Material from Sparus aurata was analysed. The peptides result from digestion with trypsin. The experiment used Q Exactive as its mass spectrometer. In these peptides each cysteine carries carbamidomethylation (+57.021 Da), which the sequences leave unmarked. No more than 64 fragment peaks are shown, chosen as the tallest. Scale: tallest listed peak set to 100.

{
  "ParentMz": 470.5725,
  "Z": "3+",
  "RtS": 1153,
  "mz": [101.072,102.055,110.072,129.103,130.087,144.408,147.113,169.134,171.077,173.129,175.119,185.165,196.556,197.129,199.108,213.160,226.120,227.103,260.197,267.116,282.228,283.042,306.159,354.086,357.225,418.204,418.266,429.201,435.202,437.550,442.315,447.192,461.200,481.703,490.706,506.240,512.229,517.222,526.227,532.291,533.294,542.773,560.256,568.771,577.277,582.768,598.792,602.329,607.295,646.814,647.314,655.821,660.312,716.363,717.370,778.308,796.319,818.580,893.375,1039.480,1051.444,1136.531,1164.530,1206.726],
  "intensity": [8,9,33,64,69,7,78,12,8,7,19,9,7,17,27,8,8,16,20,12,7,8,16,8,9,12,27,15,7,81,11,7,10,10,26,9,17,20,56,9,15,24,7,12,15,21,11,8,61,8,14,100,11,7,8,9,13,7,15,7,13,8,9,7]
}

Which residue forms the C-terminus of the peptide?
Lysine, written K.

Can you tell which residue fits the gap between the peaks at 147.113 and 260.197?
A residue mass of 113.084, that of leucine or isoleucine (L/I), matches the observed gap of 113.084.

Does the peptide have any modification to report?
Nope.

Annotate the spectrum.
y1 +K 147.113, y2 +L 260.197, y4 +SA 418.266, y5 +D 533.294, y9²⁺ 542.773, y10²⁺ +E 607.295, y11²⁺ +P 655.821, y11³⁺ 437.550, b2 +VP 197.129, y1-H2O 129.103, y1-NH3 130.087, y11-H2O²⁺ 646.814, y11-NH3²⁺ 647.314, a2 169.134, internal PE-CO 199.108, internal PE 227.103, Imm-E 102.055, Imm-H 110.072

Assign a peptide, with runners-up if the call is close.
VPEEERHDSALK
Match probability: 99%
Other candidates: none